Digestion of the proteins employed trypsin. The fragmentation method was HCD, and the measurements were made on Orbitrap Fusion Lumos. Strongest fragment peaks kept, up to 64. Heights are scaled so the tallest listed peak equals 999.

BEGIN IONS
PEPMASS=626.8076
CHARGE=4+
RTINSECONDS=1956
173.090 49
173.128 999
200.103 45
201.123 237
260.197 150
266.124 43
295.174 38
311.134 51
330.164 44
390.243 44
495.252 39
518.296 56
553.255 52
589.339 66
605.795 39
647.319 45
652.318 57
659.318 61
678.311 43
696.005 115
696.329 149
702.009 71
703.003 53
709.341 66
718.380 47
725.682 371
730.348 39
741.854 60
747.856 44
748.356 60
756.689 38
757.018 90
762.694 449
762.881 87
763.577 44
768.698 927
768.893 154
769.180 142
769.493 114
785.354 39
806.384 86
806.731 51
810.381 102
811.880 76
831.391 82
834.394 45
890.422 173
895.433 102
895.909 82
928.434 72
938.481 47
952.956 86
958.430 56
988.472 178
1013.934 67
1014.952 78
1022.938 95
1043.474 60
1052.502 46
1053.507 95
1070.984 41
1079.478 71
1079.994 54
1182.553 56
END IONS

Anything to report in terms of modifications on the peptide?
No reportable modification.

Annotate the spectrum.
260.197 [y_2+ +IK]; 647.319 [y_5+ +EEE]; 810.381 [y_6+ +Y]; 938.481 [y_7+ +K]; 1053.507 [y_8+ +D]; 1182.553 [y_9+ +E]; 831.391 [y_13++]; 895.433 [y_14++ +K]; 952.956 [y_15++ +D]; 988.472 [y_16++ +A]; 659.318 [y_16+++]; 1052.502 [y_17++ +Q]; 702.009 [y_17+++]; 725.682 [y_18+++ +A]; 768.698 [y_19+++ +E]; 806.384 [y_20+++ +L]; 201.123 [b_2+ +SL]; 330.164 [b_3+ +E]; 173.128 [a_2+]; 200.103 [internal AQ]

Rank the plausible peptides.
SLEAQADKYSTKEDKYEEEIK (almost certain)
Probable second peptide in the scan: HQGVMVGMGQKDSYVGDEAQSKR, 4+, precursor 627.55. Ions: 266.124 [b_2+]; 390.243 [y_3+]; 553.255 [b_5+]; 589.339 [y_5+]; 652.318 [b_6+]; 709.341 [b_7+]; 718.380 [y_6+]; 890.422 [y_8+]